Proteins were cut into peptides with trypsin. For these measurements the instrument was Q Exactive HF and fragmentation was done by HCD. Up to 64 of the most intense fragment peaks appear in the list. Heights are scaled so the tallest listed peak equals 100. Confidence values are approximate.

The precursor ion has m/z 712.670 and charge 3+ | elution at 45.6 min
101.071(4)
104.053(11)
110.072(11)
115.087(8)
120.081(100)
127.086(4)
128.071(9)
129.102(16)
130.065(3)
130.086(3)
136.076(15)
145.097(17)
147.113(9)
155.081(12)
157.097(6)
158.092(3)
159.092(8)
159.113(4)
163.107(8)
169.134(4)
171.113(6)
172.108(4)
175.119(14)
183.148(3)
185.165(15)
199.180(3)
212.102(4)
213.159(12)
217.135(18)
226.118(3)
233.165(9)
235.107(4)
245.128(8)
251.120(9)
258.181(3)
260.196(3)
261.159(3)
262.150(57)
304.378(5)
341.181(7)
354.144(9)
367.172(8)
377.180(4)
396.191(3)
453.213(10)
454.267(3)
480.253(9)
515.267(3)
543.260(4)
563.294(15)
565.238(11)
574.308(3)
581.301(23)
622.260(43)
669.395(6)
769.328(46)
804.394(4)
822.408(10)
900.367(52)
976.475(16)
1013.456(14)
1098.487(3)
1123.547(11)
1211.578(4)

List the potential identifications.
AGHTLTPSGPGFIMFGGMDSR (prob. 99%)

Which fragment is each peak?
* 120.081 = immonium F
* 262.150 = y2
* 900.367 = y8
* 769.328 = y7
* 622.260 = y6
* 581.301 = b6
* 976.475 = b11
* 563.294 = b6-H2O
* 1013.456 = y9
* 175.119 = y1
* 155.081 = int GP
* 110.072 = immonium H
* 565.238 = y5
* 1123.547 = b12
* 104.053 = immonium M
* 822.408 = b9
* 480.253 = b5
* 233.165 = int FI-CO
* 367.172 = b4
* 212.102 = int GPG
* 804.394 = b9-H2O
* 101.071 = a2
* 127.086 = int GP-CO
* 377.180 = y3
* 158.092 = y1-NH3
* 261.159 = int FI

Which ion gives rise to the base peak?
You are looking at immonium F at m/z 120.081, which corresponds to the immonium ion of phenylalanine.

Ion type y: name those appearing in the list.
y1, y2, y3, y5, y6, y7, y8 and y9.